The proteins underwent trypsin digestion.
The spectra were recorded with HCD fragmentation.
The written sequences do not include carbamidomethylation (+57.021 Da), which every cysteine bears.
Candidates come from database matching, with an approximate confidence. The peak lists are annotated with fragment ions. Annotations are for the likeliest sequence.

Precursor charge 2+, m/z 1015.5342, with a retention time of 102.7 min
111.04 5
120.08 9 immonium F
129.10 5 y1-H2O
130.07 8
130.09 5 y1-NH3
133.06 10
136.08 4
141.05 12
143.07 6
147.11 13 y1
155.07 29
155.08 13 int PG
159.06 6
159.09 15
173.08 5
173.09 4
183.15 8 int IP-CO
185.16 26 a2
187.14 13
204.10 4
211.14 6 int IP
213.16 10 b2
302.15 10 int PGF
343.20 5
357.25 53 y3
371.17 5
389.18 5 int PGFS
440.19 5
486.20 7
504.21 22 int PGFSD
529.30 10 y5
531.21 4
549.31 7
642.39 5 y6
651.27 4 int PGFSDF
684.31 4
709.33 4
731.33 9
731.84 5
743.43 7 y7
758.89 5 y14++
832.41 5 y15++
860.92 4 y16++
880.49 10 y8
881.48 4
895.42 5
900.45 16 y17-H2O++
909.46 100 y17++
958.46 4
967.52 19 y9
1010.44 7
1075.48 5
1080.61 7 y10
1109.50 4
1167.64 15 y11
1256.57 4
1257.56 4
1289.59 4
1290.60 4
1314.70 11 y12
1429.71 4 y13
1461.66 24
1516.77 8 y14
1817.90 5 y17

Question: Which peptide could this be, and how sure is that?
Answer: VIPGFSDFSLSHTLGDPIK
Est. probability: 0.99

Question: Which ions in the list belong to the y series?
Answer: y1, y3, y5, y6, y7, y8, y9, y10, y11, y12, y13, y14, y15, y16 and y17.

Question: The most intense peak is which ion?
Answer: m/z 909.46 = y17++; the last 17 residues (PGFSDFSLSHTLGDPIK), charge 2+.

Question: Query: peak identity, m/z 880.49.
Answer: m/z 880.49 is due to y8, that is, the last 8 residues (HTLGDPIK), charge 1+.

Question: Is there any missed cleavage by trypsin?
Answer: No site was missed.